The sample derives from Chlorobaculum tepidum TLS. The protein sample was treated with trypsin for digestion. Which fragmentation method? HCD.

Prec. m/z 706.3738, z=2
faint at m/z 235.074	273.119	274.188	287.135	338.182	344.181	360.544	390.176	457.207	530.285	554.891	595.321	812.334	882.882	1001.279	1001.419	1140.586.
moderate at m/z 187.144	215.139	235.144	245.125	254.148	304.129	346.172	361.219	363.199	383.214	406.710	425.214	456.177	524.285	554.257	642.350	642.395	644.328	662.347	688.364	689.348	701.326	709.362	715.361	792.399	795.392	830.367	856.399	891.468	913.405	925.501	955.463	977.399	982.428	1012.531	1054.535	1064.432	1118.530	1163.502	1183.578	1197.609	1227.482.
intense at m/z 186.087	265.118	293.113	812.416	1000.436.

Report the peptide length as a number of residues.
13 residues long.

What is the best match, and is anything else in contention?
LTGQSLPANFHAR
Confidence in the match: confident

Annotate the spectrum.
ion	m/z
a2	187.144
b2	215.139
b3-H2O	254.148
int(GQS)	273.119
int(TGQ)	287.135
y3	383.214
y7^2	406.710
y4	530.285
y5	644.328
y6	715.361
y7-NH3	795.392
y7	812.416
y8	925.501
y9	1012.531
y10	1140.586
y11	1197.609
Another precursor seems to contribute: YEYVM[+15.9949]NAYSVR/2 at m/z 705.82, with y2 274.188, b2 293.113, y3 361.219, b3 456.177, y4 524.285, y5 595.321, y6 709.362, y7 856.399, y8 955.463, y9 1118.530